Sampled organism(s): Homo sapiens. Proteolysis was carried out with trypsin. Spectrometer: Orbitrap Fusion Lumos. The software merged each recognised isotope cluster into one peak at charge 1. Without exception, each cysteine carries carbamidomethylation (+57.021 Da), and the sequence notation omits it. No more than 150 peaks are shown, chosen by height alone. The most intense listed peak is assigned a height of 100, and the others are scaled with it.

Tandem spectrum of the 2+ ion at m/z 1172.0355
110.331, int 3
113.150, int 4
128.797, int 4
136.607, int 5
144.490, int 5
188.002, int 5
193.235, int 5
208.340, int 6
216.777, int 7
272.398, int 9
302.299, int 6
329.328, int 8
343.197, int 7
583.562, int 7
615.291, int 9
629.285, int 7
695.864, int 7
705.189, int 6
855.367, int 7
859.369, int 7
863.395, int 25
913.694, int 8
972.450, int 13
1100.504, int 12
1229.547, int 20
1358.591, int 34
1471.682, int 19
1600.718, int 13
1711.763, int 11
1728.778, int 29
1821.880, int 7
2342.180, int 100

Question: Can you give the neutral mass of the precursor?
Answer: Neutral mass: 2342.056 Da; formula: (m/z − 1.00728) × 2.

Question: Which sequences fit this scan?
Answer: MQQNIQELEEQLEEEESAR(+10.01) (very high, 99%)

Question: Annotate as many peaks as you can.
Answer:
1358.591 → y11
1728.778 → y14
1229.547 → y10
1471.682 → y12
1600.718 → y13
972.450 → y8
1100.504 → y9
1711.763 → y14-NH3
615.291 → b5
859.369 → y7
855.367 → b7-NH3
343.197 → y3

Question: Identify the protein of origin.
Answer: Myosin-9 (MYH9, P35579), residues 941 to 959.